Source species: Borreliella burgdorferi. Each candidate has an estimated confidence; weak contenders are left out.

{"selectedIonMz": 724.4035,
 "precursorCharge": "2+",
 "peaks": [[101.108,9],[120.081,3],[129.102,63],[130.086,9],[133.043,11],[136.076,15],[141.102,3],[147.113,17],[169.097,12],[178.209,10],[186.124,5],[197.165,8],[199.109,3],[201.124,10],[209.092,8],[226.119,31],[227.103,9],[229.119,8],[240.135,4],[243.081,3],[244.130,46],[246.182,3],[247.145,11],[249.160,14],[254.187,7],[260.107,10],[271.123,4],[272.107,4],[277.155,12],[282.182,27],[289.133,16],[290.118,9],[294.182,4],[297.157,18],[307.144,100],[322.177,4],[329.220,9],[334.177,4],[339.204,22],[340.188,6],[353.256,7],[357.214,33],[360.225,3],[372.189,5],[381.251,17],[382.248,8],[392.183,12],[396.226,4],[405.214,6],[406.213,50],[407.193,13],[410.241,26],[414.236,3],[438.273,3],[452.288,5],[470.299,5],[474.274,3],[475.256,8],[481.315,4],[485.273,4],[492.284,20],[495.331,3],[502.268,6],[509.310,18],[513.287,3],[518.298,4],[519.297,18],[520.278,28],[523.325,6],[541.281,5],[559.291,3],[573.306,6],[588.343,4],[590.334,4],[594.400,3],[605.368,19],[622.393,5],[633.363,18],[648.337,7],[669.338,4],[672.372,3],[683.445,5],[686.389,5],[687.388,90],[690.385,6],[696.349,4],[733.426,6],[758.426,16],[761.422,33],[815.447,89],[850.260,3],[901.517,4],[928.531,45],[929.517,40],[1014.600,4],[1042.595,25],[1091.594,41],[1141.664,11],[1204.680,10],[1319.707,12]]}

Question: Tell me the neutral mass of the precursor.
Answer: 1446.792 Da, from (m/z − 1.00728) × 2.

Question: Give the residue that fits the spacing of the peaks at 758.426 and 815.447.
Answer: The gap amounts to 57.021; the matching residue is glycine (G) at residue mass 57.021.

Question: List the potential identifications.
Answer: KDIYIGAPAIVC[Carbamidomethyl]K
P(correct): 99%

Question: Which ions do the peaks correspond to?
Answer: a1 101.108 | y1-H2O 129.102 | y1-NH3 130.086 | immonium C(cam) 133.043 | immonium Y 136.076 | internal-AP-CO 141.102 | y1 147.113 | internal-AP 169.097 | internal-DI-CO 201.124 | b2-H2O 226.119 | b2-NH3 227.103 | internal-DI 229.119 | internal-APA 240.135 | b2 244.130 | internal-IY-CO 249.160 | internal-VC[Carbamidomethyl] 260.107 | internal-IY 277.155 | internal-PAI 282.182 | y2-H2O 289.133 | y2-NH3 290.118 | internal-GAPA 297.157 | y2 307.144 | a3 329.220 | internal-YIG 334.177 | b3-H2O 339.204 | b3-NH3 340.188 | b3 357.214 | internal-PAIV 381.251 | internal-PAIV isotope 382.248 | internal-DIY 392.183 | internal-YIGA 405.214 | y3 406.213 | a4 492.284 | b4-H2O 502.268 | b10-NH3++ 513.287 | y4 519.297 | b4 520.278 | internal-PAIVC[Carbamidomethyl] 541.281 | y5-NH3 573.306 | y5 590.334 | a5 605.368 | b5 633.363 | b6-H2O 672.372 | y6 687.388 | b6 690.385 | a7 733.426 | y7 758.426 | b7 761.422 | y8 815.447 | a9 901.517 | y9 928.531 | b9 929.517 | a10 1014.600 | b10 1042.595 | y10 1091.594 | b11 1141.664 | y11 1204.680 | y12 1319.707

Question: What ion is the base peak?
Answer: m/z: 307.144 | Ion: y2 | Description: the last 2 residues (CK), charge 1+